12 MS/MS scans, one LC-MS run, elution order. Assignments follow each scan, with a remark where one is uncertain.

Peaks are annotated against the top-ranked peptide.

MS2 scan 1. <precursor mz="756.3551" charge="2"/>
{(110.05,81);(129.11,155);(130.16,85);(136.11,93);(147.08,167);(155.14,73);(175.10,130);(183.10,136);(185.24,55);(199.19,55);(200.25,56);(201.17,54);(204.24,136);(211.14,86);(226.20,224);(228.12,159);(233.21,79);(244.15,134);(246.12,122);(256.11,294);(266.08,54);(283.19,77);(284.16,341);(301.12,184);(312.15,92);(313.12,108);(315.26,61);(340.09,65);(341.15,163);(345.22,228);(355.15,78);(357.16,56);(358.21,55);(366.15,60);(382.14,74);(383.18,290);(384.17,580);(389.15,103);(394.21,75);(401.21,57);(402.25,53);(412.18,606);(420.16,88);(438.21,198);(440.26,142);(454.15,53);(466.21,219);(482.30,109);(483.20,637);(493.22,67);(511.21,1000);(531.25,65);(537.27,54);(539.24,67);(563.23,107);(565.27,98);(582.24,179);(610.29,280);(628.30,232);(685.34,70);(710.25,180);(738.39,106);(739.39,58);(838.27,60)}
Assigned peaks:
  147.08 y1
  204.24 y2
  420.16 y4
  563.23 y5
  710.25 y6
  838.27 y7
  228.12 b2
  357.16 b3
  511.21 b5
  129.11 y1-H2O
  211.14 b2-NH3
  340.09 b3-NH3
  493.22 b5-H2O
  200.25 a2
  483.20 a5
  136.11 Imm-Y
First choice: INEGPYQFE[Methyl]SEGK (prob. 90%)
Modified residues: methylation on E9
Chemical formula: C67H98N16O24
Bonds covered: 9 of 12
Observed mass: 1510.696 Da

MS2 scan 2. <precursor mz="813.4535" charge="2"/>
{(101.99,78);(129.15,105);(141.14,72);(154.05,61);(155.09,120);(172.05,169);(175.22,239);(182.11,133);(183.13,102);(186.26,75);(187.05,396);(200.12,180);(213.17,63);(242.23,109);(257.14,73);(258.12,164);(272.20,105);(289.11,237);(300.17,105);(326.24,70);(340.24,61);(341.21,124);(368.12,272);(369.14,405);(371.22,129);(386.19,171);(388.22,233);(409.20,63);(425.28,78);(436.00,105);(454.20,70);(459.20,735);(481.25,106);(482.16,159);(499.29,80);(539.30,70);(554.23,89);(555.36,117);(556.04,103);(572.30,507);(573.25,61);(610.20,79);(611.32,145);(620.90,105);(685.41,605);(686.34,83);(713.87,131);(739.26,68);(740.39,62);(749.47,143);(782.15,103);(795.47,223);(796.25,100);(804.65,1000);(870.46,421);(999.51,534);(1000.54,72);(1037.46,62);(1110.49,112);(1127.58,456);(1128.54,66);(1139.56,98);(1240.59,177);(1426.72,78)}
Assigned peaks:
  175.22 y1
  289.11 y2
  388.22 y3
  459.20 y4
  572.30 y5
  685.41 y6
  870.46 y7
  436.00 y7 2+
  999.51 y8
  1127.58 y9
  1240.59 y10
  620.90 y10 2+
  1426.72 y12
  713.87 y12 2+
  749.47 y13 2+
  200.12 b2
  257.14 b3
  386.19 b4
  499.29 b5
  371.22 y3-NH3
  554.23 y5-H2O
  1110.49 y9-NH3
  182.11 b2-H2O
  368.12 b4-H2O
  369.14 b4-NH3
  481.25 b5-H2O
  482.16 b5-NH3
  610.20 b6-NH3
  739.26 b7-NH3
  1037.46 b9-NH3
  172.05 a2
  1139.56 a10
  555.36 y5-NH3 or y9-H2O 2+
  804.65 parent-H2O 2+
  573.25 y5 iso1
  686.34 y6 iso1
  1000.54 y8 iso1
  1128.54 y9 iso1
First choice: QAGELQEK[Carbamidomethyl]LIAVNR (prob. 75%) or anything else (prob. 25%)
Observed mass: 1624.892 Da

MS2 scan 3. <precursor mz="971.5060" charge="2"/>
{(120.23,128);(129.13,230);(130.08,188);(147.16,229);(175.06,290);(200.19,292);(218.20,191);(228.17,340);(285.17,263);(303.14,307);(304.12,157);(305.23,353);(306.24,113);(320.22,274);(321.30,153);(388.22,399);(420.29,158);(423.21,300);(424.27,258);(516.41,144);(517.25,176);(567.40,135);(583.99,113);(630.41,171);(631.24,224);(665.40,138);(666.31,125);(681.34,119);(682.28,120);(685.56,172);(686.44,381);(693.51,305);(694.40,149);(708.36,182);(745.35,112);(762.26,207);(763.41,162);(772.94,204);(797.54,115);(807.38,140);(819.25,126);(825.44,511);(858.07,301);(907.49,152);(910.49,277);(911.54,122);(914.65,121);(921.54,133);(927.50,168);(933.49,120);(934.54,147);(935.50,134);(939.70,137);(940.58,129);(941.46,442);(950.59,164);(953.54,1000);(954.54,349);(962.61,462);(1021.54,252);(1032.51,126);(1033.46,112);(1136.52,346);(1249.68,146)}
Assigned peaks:
  175.06 y1
  708.36 y6
  950.59 y8
  1021.54 y9
  1136.52 y10
  1249.68 y11
  772.94 y14 2+
  858.07 y16 2+
  914.65 y17 2+
  228.17 b2
  285.17 b3
  693.51 b7
  921.54 b9
  388.22 y3-NH3
  933.49 y8-NH3
  1032.51 b11-NH3
  200.19 a2
  665.40 a7
  962.61 parent-H2O 2+
  694.40 b7 iso1
First choice: NIGISAHIDAGK[Carbamidomethyl]TTTTER (prob. 75%) or anything else (prob. 25%)
Observed mass: 1940.997 Da

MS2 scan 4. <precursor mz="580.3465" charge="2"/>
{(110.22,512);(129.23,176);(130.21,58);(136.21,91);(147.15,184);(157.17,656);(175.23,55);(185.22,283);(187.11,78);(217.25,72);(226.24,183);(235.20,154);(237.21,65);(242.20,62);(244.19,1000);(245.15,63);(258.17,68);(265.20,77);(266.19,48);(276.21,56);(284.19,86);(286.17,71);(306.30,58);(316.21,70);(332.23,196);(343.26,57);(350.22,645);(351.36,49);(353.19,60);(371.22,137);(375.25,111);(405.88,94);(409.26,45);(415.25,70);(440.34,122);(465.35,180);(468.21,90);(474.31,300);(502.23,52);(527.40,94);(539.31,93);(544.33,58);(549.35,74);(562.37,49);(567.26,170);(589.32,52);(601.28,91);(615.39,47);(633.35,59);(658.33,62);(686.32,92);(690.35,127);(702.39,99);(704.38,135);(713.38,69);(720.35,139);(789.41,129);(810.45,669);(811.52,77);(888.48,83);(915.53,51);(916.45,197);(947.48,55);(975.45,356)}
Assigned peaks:
  147.15 y1
  244.19 y2
  343.26 y3
  440.34 y4
  527.40 y5
  713.38 y7
  810.45 y8
  405.88 y8 2+
  947.48 y9
  474.31 y9 2+
  350.22 b3
  633.35 b6
  720.35 b7
  916.45 b9
  226.24 y2-H2O
  465.35 y9-H2O 2+
  332.23 b3-H2O
  615.39 b6-H2O
  702.39 b7-H2O
  185.22 a2
  110.22 Imm-H
  351.36 b3 iso1
  811.52 y8 iso1
First choice: LVHPSVSPVPK (prob. 99%)
Modified residues: none
Chemical formula: C54H90N14O14
Bonds covered: 8 of 10
Observed mass: 1158.678 Da

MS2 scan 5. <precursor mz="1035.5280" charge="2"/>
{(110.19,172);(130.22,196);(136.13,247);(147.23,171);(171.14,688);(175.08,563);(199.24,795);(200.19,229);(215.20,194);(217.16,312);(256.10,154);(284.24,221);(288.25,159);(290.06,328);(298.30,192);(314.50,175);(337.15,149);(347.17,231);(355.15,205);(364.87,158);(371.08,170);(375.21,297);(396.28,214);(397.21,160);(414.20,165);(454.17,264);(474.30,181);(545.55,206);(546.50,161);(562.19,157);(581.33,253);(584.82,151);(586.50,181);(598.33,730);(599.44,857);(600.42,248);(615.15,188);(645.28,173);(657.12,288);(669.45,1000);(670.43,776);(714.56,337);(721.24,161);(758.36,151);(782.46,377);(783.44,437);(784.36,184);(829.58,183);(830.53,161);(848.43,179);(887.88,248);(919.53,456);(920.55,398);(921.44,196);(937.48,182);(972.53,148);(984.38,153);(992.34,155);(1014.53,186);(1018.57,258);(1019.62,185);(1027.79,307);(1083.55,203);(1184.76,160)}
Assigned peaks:
  175.08 y1
  288.25 y2
  599.44 y5
  783.44 y7
  1083.55 y9
  1184.76 y10
  657.12 y12 2+
  829.58 y15 2+
  199.24 b2
  298.30 b3
  758.36 b7
  581.33 y5-H2O
  171.14 a2
  110.19 Imm-H
  136.13 Imm-Y
  600.42 y5 iso1
  784.36 y7 iso1
First choice: VVVDC[Carbamidomethyl]ANGATYHIAPN[Deamidated]VLR (prob. 50%) or anything else (prob. 50%)
Observed mass: 2069.041 Da

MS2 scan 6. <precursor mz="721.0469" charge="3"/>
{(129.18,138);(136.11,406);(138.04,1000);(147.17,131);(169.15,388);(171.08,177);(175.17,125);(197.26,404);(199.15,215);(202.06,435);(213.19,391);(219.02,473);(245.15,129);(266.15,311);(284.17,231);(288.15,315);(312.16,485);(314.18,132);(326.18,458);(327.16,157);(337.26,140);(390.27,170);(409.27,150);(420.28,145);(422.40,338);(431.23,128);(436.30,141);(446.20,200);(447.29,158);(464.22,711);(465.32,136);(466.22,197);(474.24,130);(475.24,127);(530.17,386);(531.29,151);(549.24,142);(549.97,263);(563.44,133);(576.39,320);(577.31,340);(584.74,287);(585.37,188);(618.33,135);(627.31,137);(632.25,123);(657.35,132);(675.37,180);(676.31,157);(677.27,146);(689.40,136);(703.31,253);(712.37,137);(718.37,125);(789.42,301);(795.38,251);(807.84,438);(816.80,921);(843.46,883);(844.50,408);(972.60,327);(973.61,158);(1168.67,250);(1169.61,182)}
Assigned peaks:
  147.17 y1
  390.27 y4
  245.15 y5 2+
  576.39 y6
  675.37 y7
  843.46 y9
  422.40 y9 2+
  1168.67 y12
  584.74 y12 2+
  816.80 y17 2+
  219.02 b2
  431.23 b4
  530.17 b5
  627.31 b6
  795.38 b8
  657.35 y7-H2O
  288.15 a3
  972.60 y10 or b20 2+
  531.29 b5 iso1
  844.50 y9 iso1
  1169.61 y12 iso1
First choice: AM[Oxidation]PDVPPAPTPVEPAVSVATAK (prob. 99%)
Modified residues: oxidation on M2
Chemical formula: C96H157N23O31S
Bonds covered: 12 of 21
Observed mass: 2160.119 Da

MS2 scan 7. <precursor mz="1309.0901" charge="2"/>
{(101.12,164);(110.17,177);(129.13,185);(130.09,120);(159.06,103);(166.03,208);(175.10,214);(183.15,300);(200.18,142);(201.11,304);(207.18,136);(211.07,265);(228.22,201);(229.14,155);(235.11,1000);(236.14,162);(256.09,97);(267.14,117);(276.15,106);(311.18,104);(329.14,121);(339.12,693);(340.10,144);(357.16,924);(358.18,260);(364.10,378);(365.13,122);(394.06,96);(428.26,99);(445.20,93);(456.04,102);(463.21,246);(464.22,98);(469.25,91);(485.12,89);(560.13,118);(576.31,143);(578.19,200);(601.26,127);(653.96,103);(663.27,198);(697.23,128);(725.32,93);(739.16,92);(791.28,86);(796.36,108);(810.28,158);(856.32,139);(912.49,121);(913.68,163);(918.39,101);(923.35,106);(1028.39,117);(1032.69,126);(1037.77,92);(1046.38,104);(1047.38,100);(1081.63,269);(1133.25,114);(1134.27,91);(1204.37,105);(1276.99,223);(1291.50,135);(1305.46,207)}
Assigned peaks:
  175.10 y1
  276.15 y2
  739.16 y7
  796.36 y8
  1046.38 y10
  1133.25 y11
  1204.37 y12
  1305.46 y13
  1032.69 y19 2+
  357.16 b3
  456.04 b4
  918.39 b8
  578.19 y5-NH3
  1028.39 y10-H2O
  211.07 b2-H2O
  339.12 b3-H2O
  201.11 a2
  329.14 a3
  428.26 a4
  791.28 a7
  110.17 Imm-H
  358.18 b3 iso1
  1134.27 y11 iso1
First choice: EVQVPHEVDFMTASSYGSGMSTTR selected as M+1 (prob. 99%)
Modified residues: none
Chemical formula: C110H170N30O40S2
Bonds covered: 12 of 23
Observed mass: 2616.166 Da (M+1 peak)

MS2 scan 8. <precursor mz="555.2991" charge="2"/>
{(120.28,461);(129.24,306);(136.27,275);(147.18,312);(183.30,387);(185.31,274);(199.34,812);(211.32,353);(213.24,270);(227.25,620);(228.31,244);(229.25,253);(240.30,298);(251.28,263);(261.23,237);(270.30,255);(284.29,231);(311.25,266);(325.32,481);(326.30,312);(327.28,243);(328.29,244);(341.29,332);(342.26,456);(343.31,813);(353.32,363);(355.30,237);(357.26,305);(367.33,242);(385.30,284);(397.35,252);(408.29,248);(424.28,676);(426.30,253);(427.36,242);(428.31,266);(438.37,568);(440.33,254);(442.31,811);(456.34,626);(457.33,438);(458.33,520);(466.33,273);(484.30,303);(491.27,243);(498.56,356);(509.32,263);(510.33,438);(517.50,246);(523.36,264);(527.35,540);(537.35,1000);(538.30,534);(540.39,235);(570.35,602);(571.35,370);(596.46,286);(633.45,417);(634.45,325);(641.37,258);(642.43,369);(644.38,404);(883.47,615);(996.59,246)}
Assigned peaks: none made
First choice: unknown
Observed mass: 1108.584 Da

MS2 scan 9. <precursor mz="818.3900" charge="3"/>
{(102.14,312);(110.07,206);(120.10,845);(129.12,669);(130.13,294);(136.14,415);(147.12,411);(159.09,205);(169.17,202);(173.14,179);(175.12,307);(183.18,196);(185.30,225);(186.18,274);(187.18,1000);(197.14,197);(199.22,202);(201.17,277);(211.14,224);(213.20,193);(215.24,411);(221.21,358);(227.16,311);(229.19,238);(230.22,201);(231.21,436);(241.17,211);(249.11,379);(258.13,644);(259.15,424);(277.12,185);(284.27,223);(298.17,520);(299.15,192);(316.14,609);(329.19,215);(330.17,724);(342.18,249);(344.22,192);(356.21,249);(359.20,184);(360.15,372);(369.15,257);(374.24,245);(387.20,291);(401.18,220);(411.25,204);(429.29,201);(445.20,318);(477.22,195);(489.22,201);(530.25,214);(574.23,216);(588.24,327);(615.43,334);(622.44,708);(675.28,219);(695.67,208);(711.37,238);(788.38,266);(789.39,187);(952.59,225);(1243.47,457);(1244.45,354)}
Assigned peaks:
  147.12 y1
  374.24 y3
  574.23 y5
  711.37 y6
  1243.47 y10
  622.44 y10 2+
  695.67 y11 2+
  129.12 b2
  258.13 b3
  387.20 b4
  369.15 b4-H2O
  359.20 a4
  356.21 y3-H2O or y6 2+
  110.07 Imm-H
  120.10 Imm-F
  136.14 Imm-Y
  1244.45 y10 iso1
First choice: AGEEFTIDVTFPEE[Methyl]YHAENLK (prob. 40%) or AGEEFTIDVTFPE[Methyl]EYHAENLK (prob. 40%) or anything else (prob. 20%)
These differ only in where the modification sits.
Observed mass: 2452.148 Da

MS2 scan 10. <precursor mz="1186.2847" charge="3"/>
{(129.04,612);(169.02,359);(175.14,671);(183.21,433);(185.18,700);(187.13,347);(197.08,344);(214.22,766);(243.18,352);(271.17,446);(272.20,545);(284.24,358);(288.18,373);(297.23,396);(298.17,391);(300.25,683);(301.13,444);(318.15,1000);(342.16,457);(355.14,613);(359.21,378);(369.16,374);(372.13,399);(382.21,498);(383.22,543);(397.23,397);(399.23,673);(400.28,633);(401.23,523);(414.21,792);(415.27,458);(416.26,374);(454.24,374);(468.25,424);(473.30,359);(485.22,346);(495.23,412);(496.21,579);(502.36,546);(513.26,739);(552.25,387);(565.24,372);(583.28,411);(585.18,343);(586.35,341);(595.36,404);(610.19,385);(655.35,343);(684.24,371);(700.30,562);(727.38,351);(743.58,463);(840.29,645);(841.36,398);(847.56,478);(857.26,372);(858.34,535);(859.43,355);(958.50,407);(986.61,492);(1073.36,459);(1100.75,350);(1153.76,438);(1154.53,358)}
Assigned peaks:
  175.14 y1
  288.18 y2
  700.30 y6
  958.50 y8
  1073.36 y9
  986.61 y18 2+
  214.22 b2
  271.17 b3
  513.26 b5
  727.38 b7
  243.18 a3
First choice: VNGELVDASDLIENDATLSIITAKDEEGLEIIR selected as M+1 (prob. 90%)
Modified residues: none
Chemical formula: C152H255N39O58
Bonds covered: 10 of 32
Observed mass: 3555.832 Da (M+1 peak)

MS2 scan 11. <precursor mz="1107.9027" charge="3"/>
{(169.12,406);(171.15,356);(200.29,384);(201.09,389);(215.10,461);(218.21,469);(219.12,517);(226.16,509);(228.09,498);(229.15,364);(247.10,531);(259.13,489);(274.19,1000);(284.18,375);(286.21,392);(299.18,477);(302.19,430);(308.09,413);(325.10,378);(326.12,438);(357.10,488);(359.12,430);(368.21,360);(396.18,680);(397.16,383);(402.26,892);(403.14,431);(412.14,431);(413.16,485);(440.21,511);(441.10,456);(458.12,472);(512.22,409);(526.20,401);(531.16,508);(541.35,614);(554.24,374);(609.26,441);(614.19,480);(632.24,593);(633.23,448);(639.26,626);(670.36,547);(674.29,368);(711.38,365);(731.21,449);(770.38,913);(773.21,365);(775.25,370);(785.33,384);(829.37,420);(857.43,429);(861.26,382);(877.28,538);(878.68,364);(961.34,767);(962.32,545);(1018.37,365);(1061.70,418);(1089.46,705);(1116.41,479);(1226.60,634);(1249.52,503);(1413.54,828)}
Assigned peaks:
  274.19 y2
  775.25 y7
  961.34 y9
  1018.37 y10
  1089.46 y11
  1413.54 y15
  228.09 b2
  458.12 b4
  829.37 b7
  1116.41 b22 2+
  962.32 y9 iso1
First choice: QVDDLEELDIGIQAIAAIPVGAAGEGIGESDVR selected as M+1 (prob. 45%) or QVDDLEELDIGIQALAAIPVGAAGEGIGESDVR selected as M+1 (prob. 45%)
I/L variants: identical fragment masses.
Observed mass: 3320.686 Da (M+1 peak)

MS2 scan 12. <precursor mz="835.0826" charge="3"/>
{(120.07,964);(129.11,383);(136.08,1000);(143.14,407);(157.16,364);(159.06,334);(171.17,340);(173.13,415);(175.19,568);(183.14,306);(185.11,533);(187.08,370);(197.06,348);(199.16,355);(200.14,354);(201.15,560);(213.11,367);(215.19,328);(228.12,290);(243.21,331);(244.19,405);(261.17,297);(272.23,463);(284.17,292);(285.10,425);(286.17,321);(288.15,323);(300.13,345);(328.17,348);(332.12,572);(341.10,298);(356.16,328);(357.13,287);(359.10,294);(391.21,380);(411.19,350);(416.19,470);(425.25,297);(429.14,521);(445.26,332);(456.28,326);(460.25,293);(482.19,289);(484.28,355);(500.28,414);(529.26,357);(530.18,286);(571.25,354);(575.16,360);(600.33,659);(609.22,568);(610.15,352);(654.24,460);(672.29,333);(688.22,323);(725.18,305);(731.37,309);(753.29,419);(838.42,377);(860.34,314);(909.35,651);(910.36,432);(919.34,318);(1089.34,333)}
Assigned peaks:
  175.19 y1
  919.34 y9
  460.25 y9 2+
  300.13 b2
  575.16 b5
  672.29 b6
  272.23 a2
  120.07 Imm-F
  159.06 Imm-W
First choice: WIFGAPPAGEITVDEGATAAMLER selected as M+1 (prob. 30%) or anything else (prob. 70%)
Observed mass: 2502.226 Da (M+1 peak)

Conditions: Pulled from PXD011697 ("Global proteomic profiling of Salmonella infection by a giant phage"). The sample analysed here came from Salmonella phage SPN3US. The sample: material: cells; medium: M9CA medium with glucose. enzyme=trypsin. Instrument used: Orbitrap Fusion Lumos. Fragment tolerance: 0.5 m/z.